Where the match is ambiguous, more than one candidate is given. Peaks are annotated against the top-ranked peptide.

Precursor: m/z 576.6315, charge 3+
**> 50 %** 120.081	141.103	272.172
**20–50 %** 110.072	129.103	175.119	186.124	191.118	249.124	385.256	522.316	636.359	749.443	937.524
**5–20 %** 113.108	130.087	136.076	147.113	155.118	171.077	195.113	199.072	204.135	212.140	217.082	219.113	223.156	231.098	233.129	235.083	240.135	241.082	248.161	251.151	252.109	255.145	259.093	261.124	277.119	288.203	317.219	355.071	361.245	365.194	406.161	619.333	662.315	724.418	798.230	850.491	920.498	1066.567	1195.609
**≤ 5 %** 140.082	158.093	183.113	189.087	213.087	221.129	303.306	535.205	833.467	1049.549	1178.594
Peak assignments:
- 175.119: y1
- 272.172: y2
- 385.256: y3
- 522.316: y4
- 636.359: y5
- 749.443: y6
- 850.491: y7
- 937.524: y8
- 1066.567: y9
- 1195.609: y10
- 186.124: b1
- 662.315: b5
- 158.093: y1-NH3
- 255.145: y2-NH3
- 619.333: y5-NH3
- 833.467: y7-NH3
- 920.498: y8-NH3
- 1049.549: y9-NH3
- 240.135: b2-NH3
- 171.077: internal ST-H2O
- 189.087: internal ST
- 191.118: internal AF-CO
- 199.072: internal ES-H2O
- 217.082: internal ES
- 219.113: internal AF
- 223.156: internal HI-CO
- 231.098: internal EE-CO
- 241.082: internal EE-H2O
- 249.124: internal FE-CO
- 251.151: internal HI
- 252.109: internal NH
- 259.093: internal EE
- 277.119: internal FE
- 365.194: internal LNH
- 406.161: internal FEE
- 535.205: internal FEEE
- 110.072: imm H
- 120.081: imm F
Interpretation: (+57.02)-KAFEEESTLNHIPR
How sure: medium
Also possible: K(+57.02)AFEEESTLNHIPR [very low]
From protein: Chitinase-like protein 4 (Chil4, Q91Z98)
Location: 164-177
Organism: Mus musculus
Observed mass: 1726.873 Da

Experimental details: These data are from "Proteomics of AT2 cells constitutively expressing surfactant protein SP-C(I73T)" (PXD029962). Sample organism: Mus musculus. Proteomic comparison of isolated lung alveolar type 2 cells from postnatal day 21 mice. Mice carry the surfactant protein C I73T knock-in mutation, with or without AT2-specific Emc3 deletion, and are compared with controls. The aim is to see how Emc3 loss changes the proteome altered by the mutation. AT2 cells isolated, proteins extracted by MPLEx, reduced, alkylated, trypsin digested, C18 desalted; nanoLC (70 cm C18) on Q Exactive HF-X, data-dependent HCD, label-free. Sample conditions: strain: C57BL/6J; material: isolated lung alveolar type 2 cells; genotype: Sftpc I73T knock-in with Emc3 deletion in AT2 cells (I73T/CreERT;Emc3 flox/flox). Cleavage enzyme: trypsin. Frag. method: HCD.